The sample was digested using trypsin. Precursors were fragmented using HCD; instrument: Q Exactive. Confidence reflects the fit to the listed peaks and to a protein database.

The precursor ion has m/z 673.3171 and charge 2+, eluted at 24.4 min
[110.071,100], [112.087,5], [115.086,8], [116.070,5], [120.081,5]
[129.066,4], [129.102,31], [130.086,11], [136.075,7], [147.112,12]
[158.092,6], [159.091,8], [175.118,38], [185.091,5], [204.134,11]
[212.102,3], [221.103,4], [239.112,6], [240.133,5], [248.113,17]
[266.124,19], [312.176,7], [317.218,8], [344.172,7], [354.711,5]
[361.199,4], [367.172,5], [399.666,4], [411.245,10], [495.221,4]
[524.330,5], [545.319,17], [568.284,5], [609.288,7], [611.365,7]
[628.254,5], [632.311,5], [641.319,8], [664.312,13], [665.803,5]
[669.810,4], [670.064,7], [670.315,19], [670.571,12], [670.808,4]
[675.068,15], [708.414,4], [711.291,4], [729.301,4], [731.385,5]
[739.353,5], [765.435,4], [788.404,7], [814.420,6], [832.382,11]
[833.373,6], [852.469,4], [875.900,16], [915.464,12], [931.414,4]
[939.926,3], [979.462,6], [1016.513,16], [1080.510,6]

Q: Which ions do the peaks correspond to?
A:
110.071 imm. H
112.087 imm. R-NH3
129.066 b2
158.092 y1-NH3
159.091 imm. W
175.118 y1
221.103 HT-H2O internal
239.112 HT internal
248.113 b3-H2O
266.124 b3
344.172 y2-NH3
361.199 y2
367.172 b4
545.319 y4
609.288 y10^2
641.319 p-CH4SO^2
664.312 p-H2O^2
731.385 y6
814.420 y7-CH4SO
915.464 y8-CH4SO
979.462 y8
1016.513 y9-CH4SO
1080.510 y9

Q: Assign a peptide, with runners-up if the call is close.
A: GAHTTM[Oxidation]ADALWR [0.99]

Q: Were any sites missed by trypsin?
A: Zero.

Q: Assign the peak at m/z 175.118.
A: You are looking at y1 at m/z 175.118, which corresponds to the last residue (R), charge 1+.

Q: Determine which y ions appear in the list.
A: y1, y2, y4, y6, y8, y9 and y10.